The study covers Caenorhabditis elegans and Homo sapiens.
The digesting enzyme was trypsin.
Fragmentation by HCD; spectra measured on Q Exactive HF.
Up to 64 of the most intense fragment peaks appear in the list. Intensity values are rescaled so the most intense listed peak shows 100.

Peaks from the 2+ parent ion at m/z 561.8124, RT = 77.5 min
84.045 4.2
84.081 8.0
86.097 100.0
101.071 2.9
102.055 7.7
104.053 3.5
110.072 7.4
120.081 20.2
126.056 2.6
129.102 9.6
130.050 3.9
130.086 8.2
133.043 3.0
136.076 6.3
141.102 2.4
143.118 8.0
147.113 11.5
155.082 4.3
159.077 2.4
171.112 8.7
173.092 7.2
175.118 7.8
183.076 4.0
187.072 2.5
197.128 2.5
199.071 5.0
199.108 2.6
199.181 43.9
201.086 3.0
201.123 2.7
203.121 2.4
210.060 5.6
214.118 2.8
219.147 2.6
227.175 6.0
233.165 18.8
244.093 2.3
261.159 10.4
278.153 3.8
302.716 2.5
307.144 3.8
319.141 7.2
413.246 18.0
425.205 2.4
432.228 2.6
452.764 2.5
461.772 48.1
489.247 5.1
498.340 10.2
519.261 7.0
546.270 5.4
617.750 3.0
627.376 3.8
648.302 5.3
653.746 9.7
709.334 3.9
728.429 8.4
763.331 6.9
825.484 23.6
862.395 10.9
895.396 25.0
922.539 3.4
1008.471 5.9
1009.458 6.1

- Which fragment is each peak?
  imm(E-H2O) = 84.045, imm(L/I) = 86.097, a1 = 102.055, PT-CO internal = 171.112, a2 = 173.092, y1 = 175.118, b2-H2O = 183.076, PT internal = 199.108, LL-CO internal = 199.181, b2 = 201.086, LL internal = 227.175, y7 2+ = 413.246, PPTE internal = 425.205, y8-H2O 2+ = 452.764, y8 2+ = 461.772, y4 = 498.340, y5 = 627.376, y6 = 728.429, y7 = 825.484, y8 = 922.539

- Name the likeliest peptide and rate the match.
    EAPPTEPLLR: firm, 99%

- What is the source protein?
  Transmembrane protein 120 homolog (tmem-120, O76687, Caenorhabditis elegans), residues 362 to 371.

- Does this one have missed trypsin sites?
  It has none.